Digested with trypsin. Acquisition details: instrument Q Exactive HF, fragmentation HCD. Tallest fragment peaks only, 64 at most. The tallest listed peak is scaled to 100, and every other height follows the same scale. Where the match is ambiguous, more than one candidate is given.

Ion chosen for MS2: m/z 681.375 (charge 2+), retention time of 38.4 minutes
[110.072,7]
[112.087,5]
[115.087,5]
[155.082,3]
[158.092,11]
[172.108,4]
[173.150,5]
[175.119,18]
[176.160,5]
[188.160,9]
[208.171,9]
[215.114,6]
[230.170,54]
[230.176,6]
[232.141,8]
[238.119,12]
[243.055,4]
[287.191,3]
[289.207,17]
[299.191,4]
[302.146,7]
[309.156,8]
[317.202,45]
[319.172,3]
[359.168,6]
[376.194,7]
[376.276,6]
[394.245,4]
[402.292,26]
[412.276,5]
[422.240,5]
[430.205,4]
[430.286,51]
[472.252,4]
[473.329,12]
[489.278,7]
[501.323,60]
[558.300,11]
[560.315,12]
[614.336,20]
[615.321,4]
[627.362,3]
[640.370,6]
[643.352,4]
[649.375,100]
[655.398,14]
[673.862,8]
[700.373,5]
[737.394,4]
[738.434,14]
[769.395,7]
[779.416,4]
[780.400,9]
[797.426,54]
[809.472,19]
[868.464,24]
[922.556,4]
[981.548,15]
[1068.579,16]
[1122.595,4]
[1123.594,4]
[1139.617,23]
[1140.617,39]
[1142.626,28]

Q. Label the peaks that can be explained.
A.
649.375 parent-CH4SO++
501.323 b3
230.170 tag ion
797.426 y9-CH4SO
430.286 b2
317.202 b1
402.292 a2
868.464 y10-CH4SO
809.472 b7-CH4SO
175.119 y1
289.207 a1
981.548 y11-CH4SO
738.434 b6-CH4SO
655.398 b5
473.329 a3
560.315 y6
158.092 y1-NH3
232.141 y2
376.194 y4
489.278 y5
302.146 y3-NH3
215.114 y2-NH3
359.168 y4-NH3
412.276 b2-H2O
700.373 y8-CH4SO
112.087 immonium R-NH3
922.556 b8-CH4SO
472.252 y5-NH3
643.352 y7-CH4SO
319.172 y3

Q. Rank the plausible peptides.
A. (+229.16)-SLAPGM(+15.99)ALGSGR
Reliability: 99%